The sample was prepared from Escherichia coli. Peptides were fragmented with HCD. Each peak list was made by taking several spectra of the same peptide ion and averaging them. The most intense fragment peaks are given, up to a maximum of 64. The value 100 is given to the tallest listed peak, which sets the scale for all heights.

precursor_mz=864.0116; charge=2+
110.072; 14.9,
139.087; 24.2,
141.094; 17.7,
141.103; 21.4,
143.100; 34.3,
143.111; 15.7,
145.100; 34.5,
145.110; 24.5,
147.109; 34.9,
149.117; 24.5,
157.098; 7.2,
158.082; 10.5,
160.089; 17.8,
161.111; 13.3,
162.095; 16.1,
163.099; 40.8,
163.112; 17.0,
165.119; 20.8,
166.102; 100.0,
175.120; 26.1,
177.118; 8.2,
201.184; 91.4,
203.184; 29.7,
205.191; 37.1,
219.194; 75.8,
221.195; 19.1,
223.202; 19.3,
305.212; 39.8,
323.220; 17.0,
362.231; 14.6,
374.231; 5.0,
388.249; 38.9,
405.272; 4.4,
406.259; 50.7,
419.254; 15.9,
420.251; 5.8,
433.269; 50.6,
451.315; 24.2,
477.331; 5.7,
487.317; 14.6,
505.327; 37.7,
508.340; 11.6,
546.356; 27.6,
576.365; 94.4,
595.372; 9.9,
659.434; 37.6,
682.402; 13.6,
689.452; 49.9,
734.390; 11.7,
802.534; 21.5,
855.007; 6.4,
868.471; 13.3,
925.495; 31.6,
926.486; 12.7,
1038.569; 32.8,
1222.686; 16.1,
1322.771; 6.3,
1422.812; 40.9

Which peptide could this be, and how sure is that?
[iTRAQ8plex]-TVAILGGESSGK[iTRAQ8plex]
Reliability: 99%
Competing matches: n/a

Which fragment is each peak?
| m/z | ion |
|---|---|
| 451.32 | y1 |
| 508.34 | y2 |
| 595.37 | y3 |
| 682.40 | y4 |
| 868.47 | y6 |
| 925.50 | y7 |
| 1038.57 | y8 |
| 1222.69 | y10 |
| 406.26 | b1 |
| 505.33 | b2 |
| 576.37 | b3 |
| 689.45 | b4 |
| 802.53 | b5 |
| 487.32 | b2-H2O |
| 477.33 | a2 |
| 855.01 | precursor-H2O++ |
| 305.21 | tag ion |
| 926.49 | y7 13C |

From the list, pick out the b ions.
b1, b2, b3, b4 and b5.